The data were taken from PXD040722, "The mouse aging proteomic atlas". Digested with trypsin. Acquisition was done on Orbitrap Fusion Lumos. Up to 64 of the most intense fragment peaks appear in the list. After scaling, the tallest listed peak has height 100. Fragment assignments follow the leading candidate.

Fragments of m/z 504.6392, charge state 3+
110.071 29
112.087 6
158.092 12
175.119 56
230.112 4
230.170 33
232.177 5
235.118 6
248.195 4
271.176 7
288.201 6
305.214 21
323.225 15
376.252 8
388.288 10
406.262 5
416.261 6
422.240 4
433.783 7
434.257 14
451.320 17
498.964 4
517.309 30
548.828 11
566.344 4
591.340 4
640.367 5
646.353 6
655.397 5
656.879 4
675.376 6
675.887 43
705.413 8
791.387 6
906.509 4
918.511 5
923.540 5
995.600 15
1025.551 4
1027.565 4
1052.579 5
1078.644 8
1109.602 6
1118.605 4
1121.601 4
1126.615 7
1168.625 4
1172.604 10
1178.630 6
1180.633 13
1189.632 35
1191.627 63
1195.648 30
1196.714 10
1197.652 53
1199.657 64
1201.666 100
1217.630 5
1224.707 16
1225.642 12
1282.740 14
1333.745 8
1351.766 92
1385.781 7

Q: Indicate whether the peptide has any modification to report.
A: The answer is yes: a TMTpro tag on the N-terminus and a TMTpro tag on K2.

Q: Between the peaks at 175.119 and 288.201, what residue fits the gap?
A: It works out to 113.082, which fits leucine or isoleucine (L/I) (residue mass 113.084).

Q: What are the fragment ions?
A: 175.119: y1 | 288.201: y2 | 416.261: y3 | 517.309: y4 | 646.353: y5 | 1078.644: y6 | 434.257: b1 | 433.783: b2^2+ | 995.600: b3 | 548.828: b4^2+ | 1224.707: b5 | 158.092: y1-NH3 | 271.176: y2-NH3 | 406.262: a1 | 1196.714: a5 | 498.964: precursor-NH3^3+ | 112.087: Imm-R-NH3 | 305.214: intact tag

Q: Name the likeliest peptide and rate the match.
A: [+304.2071]-EK[+304.2071]ETQLR
Confidence: confident, 99%
Alternative assignments: none